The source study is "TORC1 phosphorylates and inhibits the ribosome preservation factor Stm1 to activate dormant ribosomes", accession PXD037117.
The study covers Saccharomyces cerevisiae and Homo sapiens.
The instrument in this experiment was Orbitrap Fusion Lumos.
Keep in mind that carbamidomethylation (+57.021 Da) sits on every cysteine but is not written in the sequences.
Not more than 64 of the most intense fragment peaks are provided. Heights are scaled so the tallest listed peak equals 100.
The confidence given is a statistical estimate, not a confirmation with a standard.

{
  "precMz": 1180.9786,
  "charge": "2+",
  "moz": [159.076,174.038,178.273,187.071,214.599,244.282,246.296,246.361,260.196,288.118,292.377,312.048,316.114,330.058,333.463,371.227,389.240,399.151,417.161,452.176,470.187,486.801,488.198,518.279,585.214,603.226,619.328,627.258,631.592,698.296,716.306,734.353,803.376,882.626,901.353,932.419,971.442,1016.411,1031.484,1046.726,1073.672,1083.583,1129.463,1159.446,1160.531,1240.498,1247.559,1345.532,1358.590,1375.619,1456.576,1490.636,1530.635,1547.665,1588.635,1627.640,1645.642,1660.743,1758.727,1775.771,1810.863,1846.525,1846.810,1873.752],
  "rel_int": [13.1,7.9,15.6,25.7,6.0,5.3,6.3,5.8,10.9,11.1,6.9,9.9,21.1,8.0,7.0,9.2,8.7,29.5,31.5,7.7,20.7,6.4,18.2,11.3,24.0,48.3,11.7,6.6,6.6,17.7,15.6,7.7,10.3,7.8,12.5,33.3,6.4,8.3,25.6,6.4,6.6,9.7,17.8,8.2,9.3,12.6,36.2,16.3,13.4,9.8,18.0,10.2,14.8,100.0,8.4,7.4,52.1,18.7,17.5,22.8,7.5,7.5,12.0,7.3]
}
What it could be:
* DAETADIGDQSEVES(ph)DTEELK - firm, 99%
Elemental formula: C91H146N23O48P
Calculated mass: 2359.9428 Da
Mass error: -0.1 ppm
Cleavages seen: 15 of 20
Interpreted peaks:
260.196	y2
389.240	y3
518.279	y4
619.328	y5
734.353	y6
901.353	y7
1129.463	y9
1345.532	y11
1588.635	y13
1645.642	y14
1758.727	y15
1873.752	y16
187.071	b2
316.114	b3
417.161	b4
488.198	b5
603.226	b6
716.306	b7
1016.411	b10
371.227	y3-H2O
803.376	y7-H3PO4
932.419	y8-H3PO4
1031.484	y9-H3PO4
1160.531	y10-H3PO4
1240.498	y10-H2O
1247.559	y11-H3PO4
1375.619	y12-H3PO4
1456.576	y12-NH3
1490.636	y13-H3PO4
1547.665	y14-H3PO4
1660.743	y15-H3PO4
1775.771	y16-H3PO4
1846.810	y17-H3PO4
399.151	b4-H2O
470.187	b5-H2O
585.214	b6-H2O
698.296	b7-H2O
159.076	a2
288.118	a3